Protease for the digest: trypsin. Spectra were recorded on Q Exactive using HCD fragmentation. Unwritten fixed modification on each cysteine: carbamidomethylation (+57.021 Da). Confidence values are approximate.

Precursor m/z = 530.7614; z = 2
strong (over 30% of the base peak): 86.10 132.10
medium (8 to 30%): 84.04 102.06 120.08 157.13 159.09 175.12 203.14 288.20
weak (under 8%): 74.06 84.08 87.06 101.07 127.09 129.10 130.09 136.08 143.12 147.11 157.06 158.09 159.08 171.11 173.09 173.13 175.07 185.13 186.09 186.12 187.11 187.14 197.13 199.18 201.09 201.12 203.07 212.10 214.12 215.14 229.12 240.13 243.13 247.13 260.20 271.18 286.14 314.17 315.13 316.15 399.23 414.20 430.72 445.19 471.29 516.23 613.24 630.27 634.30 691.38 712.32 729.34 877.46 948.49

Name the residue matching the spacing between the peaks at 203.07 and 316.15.
The difference is 113.08, which corresponds to leucine or isoleucine (L/I), residue mass 113.08.

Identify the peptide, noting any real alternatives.
- SDLEANVEAL (prob. 99%)

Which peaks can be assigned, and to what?
86.10 -> imm L/I, 132.10 -> y1, 102.06 -> imm E, 203.14 -> y2, 84.04 -> imm E-H2O, 243.13 -> int(LE), 229.12 -> int(DL), 215.14 -> int(LE-CO), 185.13 -> y2-H2O, 729.34 -> b7, 201.12 -> int(DL-CO), 203.07 -> b2, 316.15 -> b3, 630.27 -> b6, 445.19 -> b4, 414.20 -> int(EANV), 314.17 -> y3-H2O, 201.09 -> int(EA), 613.24 -> b6-NH3, 516.23 -> b5, 214.12 -> int(NV), 186.09 -> int(AN), 175.07 -> a2, 315.13 -> int(EAN), 173.09 -> int(EA-CO), 87.06 -> imm N, 158.09 -> int(AN-CO), 186.12 -> int(NV-CO)

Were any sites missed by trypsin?
No missed cleavages.